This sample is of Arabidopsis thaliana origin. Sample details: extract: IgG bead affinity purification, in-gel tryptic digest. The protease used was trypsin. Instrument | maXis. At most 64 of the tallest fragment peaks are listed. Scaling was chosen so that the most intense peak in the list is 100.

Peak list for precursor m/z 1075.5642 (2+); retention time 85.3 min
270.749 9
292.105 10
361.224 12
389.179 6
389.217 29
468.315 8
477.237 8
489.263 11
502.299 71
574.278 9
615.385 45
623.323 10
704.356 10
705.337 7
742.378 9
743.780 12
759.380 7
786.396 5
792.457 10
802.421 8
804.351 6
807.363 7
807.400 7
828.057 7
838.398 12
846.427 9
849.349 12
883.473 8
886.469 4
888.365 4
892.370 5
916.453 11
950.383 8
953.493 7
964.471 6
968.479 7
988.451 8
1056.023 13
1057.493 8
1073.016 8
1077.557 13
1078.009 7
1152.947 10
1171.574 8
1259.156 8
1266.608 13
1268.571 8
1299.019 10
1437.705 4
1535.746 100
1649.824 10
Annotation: 574.28 [y4], 1535.75 [y13], 389.22 [b4], 502.30 [b5 +I], 615.39 [b6 +I], 361.22 [a4]
Putative peptide: AIGFIIPLMDAIYASYYTK (confidence 0.60)
Precursor neutral mass: 2149.114 Da